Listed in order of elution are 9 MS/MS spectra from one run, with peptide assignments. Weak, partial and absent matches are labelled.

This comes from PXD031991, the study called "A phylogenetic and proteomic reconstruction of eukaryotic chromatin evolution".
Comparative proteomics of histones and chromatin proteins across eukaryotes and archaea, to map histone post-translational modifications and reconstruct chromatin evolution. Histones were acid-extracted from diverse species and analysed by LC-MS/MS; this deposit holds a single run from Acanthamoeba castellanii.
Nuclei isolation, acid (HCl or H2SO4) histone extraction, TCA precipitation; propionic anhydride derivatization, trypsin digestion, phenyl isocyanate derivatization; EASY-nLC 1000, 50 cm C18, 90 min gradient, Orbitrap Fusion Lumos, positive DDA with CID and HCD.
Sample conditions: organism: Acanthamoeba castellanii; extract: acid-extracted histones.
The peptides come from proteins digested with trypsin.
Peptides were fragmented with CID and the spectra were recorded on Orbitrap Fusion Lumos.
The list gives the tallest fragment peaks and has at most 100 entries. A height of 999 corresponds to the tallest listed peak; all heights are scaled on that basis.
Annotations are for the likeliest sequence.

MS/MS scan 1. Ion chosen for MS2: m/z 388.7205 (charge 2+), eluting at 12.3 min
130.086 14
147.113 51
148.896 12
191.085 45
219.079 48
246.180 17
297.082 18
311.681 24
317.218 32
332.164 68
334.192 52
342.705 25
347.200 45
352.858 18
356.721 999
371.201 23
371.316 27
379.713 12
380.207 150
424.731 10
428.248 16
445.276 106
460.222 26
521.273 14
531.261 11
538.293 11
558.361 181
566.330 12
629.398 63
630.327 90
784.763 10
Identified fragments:
ion	m/z
y1 +K	147.113
y2 +V	246.180
y3 +A	317.218
y4 +Q	445.276
y5 +I	558.361
y6 +A	629.398
b2 +M(ox)A	219.079
b3 +I	332.164
b4 +Q	460.222
b5 +A	531.261
b6 +V	630.327
y1-NH3	130.086
y4-NH3	428.248
b6-CH4SO	566.330
a2	191.085
p-CH4SO²⁺	356.721
p-H2O²⁺	379.713
p-NH3²⁺	380.207
Matches:
1. M(ox)AIQAVK (90%)
2. M(ox)ALQGLK (10%)
Different peptides fit this precursor.
Protein match: TATA-box-binding protein (tbp, A0A060HKL2) | Position in protein: 88-94

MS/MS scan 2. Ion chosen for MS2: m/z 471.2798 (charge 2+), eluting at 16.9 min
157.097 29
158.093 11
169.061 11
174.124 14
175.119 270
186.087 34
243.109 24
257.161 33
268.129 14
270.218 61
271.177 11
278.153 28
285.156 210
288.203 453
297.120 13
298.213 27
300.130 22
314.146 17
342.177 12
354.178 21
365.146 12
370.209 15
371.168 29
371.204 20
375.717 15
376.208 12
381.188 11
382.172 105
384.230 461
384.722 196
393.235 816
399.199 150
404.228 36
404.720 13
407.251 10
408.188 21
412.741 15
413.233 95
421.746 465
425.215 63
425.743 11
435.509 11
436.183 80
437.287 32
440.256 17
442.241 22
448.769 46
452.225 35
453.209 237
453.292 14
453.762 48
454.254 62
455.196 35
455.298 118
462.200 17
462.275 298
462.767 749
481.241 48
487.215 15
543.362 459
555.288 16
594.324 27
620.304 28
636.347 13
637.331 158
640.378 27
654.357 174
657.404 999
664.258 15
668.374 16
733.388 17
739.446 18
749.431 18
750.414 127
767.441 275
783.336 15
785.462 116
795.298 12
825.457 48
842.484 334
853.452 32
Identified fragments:
ion	m/z
y1 +R	175.119
y2 +I	288.203
y4 +AK(prop)	543.362
y5 +N	657.404
y6 +Q	785.462
y6²⁺	393.235
y7 +G	842.484
y7²⁺	421.746
b2 +VG	157.097
b3 +Q	285.156
b4 +N	399.199
b6 +AK(prop)	654.357
b7 +I	767.441
y1-NH3	158.093
y2-NH3	271.177
y3-NH3	455.298
y5-NH3	640.378
y6-NH3²⁺	384.722
y7-NH3	825.457
y7-NH3²⁺	413.233
b3-NH3	268.129
b4-H2O	381.188
b4-NH3	382.172
b5-H2O	452.225
b5-NH3	453.209
b6-H2O	636.347
b6-NH3	637.331
b7-H2O	749.431
b7-NH3	750.414
a3	257.161
a4	371.204
a7	739.446
p-H2O²⁺	462.275
p-NH3²⁺	462.767
int(GQ)	186.087
int(QN)	243.109
int(K(prop)I-CO)	270.218
int(K(prop)I)	298.213
int(GQN)	300.130
int(QNA)	314.146
int(NAK(prop))	370.209
int(GQNA)	371.168
Matches:
1. VGQNAK(prop)IR (90%)
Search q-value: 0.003 | Protein match: TRAM domain-containing protein (NVIE_003690, A0A060HGU0) | Position in protein: 54-61

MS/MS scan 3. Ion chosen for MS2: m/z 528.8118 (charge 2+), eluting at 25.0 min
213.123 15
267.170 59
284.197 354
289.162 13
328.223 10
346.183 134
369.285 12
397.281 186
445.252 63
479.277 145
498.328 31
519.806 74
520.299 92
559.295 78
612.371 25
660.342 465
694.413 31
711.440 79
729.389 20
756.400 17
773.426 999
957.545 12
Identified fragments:
ion	m/z
y2 +NR	289.162
y3 +G	346.183
y4 +V	445.252
y5 +N	559.295
y6 +T	660.342
y7 +I	773.426
y8 +K(prop)	957.545
y8²⁺	479.277
b2 +VK(prop)	284.197
b3 +I	397.281
b4 +T	498.328
b5 +N	612.371
b6 +V	711.440
y7-NH3	756.400
b2-NH3	267.170
b6-NH3	694.413
a3	369.285
p-H2O²⁺	519.806
p-NH3²⁺	520.299
Matches:
1. VK(prop)ITNVGNR (90%)
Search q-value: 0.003 | Protein match: Deoxyribonuclease/rho motif related TRAM protein (NVIE_026250, A0A060HK34) | Position in protein: 61-69

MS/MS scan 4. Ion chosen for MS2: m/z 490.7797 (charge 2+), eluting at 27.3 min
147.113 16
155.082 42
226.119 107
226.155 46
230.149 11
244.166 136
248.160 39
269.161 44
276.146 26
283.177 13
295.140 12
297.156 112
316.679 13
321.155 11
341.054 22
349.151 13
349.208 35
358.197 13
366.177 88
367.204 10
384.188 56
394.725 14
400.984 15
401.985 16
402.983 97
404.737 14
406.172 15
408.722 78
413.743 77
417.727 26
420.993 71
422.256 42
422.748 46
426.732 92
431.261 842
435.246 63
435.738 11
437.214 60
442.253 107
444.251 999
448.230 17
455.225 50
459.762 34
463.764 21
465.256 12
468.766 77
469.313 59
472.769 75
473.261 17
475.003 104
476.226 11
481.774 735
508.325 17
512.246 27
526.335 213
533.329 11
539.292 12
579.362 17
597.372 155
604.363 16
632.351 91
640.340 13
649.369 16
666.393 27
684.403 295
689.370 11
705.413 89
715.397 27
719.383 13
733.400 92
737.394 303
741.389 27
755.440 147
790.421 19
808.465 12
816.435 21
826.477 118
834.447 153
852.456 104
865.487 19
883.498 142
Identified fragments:
ion	m/z
y1 +K	147.113
y2 +P	244.166
y4 +PK	469.313
y5 +G	526.335
y6 +A	597.372
y7 +S	684.403
y8 +A	755.440
y9 +A	826.477
y9²⁺	413.743
y10 +G	883.498
y10²⁺	442.253
b2 +PG	155.082
b3 +A	226.119
b4 +A	297.156
b5 +S	384.188
b6 +A	455.225
b7 +G	512.246
b9 +PK	737.394
b10 +P	834.447
b10²⁺	417.727
y2-H2O	226.155
y7-H2O	666.393
y9-H2O	808.465
y9-H2O²⁺	404.737
y10-H2O	865.487
b5-H2O	366.177
b6-H2O	437.214
b9-H2O	719.383
b10-H2O	816.435
b10-H2O²⁺	408.722
a4	269.161
p-H2O²⁺	481.774
int(GPK)	283.177
Matches:
1. PGAASAGPKPK (99%)
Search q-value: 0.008 | Protein match: Prefoldin subunit beta (pfdB, A0A060HM00) | Position in protein: 91-101 | Termini: one end was not made by the enzyme

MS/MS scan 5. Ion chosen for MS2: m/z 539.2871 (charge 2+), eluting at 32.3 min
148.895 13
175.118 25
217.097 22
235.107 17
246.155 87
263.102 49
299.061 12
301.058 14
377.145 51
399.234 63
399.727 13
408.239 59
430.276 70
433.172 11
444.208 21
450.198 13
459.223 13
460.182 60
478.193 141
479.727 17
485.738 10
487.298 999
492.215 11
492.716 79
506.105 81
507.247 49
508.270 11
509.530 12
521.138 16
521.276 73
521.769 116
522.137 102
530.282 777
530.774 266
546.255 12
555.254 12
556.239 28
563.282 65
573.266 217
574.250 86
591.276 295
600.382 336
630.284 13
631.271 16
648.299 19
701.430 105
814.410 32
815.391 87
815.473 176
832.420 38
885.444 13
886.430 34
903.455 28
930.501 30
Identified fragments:
ion	m/z
y1 +R	175.118
y2 +A	246.155
y3 +K(prop)	430.276
y4 +G	487.298
y5 +L	600.382
y6 +T	701.430
y7 +N	815.473
y7²⁺	408.239
y8 +D	930.501
b2 +FD	263.102
b3 +N	377.145
b4 +T	478.193
b5 +L	591.276
b6 +G	648.299
b7 +K(prop)	832.420
b8 +A	903.455
y7-H2O²⁺	399.234
y7-NH3²⁺	399.727
b4-H2O	460.182
b5-H2O	573.266
b5-NH3	574.250
b6-H2O	630.284
b6-NH3	631.271
b7-H2O	814.410
b7-NH3	815.391
b8-H2O	885.444
b8-NH3	886.430
a2	235.107
a4	450.198
a5	563.282
p-H2O²⁺	530.282
p-NH3²⁺	530.774
int(DNTL)	444.208
Matches:
1. FDNTLGK(prop)AR (90%)
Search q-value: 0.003 | Protein match: Roadblock/LAMTOR2 domain-containing protein (NVIE_023410, A0A060HN49) | Position in protein: 64-72

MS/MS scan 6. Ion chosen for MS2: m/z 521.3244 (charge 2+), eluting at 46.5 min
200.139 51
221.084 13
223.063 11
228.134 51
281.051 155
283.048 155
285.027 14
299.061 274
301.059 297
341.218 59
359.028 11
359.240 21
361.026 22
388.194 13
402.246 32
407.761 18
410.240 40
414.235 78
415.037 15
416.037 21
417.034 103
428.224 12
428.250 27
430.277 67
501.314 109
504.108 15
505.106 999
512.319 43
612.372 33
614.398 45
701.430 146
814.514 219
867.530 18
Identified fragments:
ion	m/z
y2 +K(prop)R	359.240
y3 +A	430.277
y4 +A	501.314
y5 +I	614.398
y6 +S	701.430
y7 +L	814.514
y7²⁺	407.761
b2 +NI	228.134
b3 +L	341.218
b4 +S	428.250
b6 +IA	612.372
b8 +AK(prop)	867.530
b4-H2O	410.240
a2	200.139
p-H2O²⁺	512.319
Matches:
1. NILSIAAK(prop)R (90%)
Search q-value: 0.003 | Protein match: Heat-shock protein Hsp21 (hsp21, A0A060HNM8) | Position in protein: 60-68

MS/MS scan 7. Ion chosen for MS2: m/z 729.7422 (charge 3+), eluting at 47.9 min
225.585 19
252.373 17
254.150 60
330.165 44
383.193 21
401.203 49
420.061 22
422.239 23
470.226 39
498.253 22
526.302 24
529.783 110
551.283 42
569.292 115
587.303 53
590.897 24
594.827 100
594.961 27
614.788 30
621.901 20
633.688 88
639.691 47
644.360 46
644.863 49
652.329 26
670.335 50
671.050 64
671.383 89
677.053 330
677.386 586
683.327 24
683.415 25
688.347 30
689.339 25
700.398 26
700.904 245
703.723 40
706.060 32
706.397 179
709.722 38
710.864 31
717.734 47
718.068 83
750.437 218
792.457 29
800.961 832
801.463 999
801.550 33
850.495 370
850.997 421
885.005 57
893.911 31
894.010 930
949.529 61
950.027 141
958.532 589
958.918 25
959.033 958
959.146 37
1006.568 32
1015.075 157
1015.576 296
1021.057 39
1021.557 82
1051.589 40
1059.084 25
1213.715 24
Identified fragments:
ion	m/z
y9	1051.589
y9²⁺	526.302
y10²⁺ +H	594.827
y11²⁺ +V	644.360
y12²⁺ +I	700.904
y13²⁺ +V	750.437
y14²⁺ +T	800.961
y15²⁺ +V	850.495
y16²⁺ +S	894.010
y17²⁺ +E	958.532
y18²⁺ +L	1015.075
y18³⁺	677.053
y19³⁺ +S	706.060
b4	401.203
b6 +SV	587.303
b7 +T	688.347
b19²⁺	1021.057
y16-H2O²⁺	885.005
y17-H2O²⁺	949.529
y17-NH3²⁺	950.027
y18-NH3²⁺	1006.568
b3-H2O	254.150
b4-H2O	383.193
b5-H2O	470.226
b6-H2O	569.292
b7-H2O	670.335
int(SLE)	330.165
y11²⁺+i	644.863
y18³⁺+i	677.386
y14²⁺+i	801.463
y15²⁺+i	850.997
y17²⁺+i	959.033
y18²⁺+i	1015.576
b19²⁺+i	1021.557
Matches:
1. ASLESVTVIVHGK(prop)VHENLAK (50%)
2. ASLESVTVIVHGKVHENLAK(prop) (30%)
Same sequence; the site is what is uncertain.

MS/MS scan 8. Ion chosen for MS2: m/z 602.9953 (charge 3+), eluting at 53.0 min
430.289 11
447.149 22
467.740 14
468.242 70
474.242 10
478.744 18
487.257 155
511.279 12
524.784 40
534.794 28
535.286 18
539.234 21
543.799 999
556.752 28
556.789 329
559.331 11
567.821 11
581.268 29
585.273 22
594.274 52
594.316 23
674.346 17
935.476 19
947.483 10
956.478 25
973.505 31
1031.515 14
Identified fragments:
ion	m/z
y5	674.346
Matches:
1. NEIHGLTK(prop)ALEQIER (35%)

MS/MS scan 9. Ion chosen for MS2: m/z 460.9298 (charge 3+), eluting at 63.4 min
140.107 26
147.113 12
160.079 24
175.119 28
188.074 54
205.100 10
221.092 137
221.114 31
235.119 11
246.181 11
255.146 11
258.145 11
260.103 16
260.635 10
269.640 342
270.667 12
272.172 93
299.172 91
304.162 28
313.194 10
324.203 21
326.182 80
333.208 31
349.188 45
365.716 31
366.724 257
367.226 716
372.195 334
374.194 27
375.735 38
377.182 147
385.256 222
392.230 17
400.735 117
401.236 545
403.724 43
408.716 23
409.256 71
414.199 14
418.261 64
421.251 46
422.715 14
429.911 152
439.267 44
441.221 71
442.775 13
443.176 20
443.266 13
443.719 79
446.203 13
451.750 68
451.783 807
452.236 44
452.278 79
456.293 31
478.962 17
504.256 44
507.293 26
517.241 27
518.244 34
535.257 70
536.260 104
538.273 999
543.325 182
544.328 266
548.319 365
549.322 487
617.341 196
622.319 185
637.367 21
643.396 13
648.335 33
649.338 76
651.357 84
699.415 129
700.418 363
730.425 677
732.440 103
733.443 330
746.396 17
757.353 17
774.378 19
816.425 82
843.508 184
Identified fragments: no assignments
Matches: none found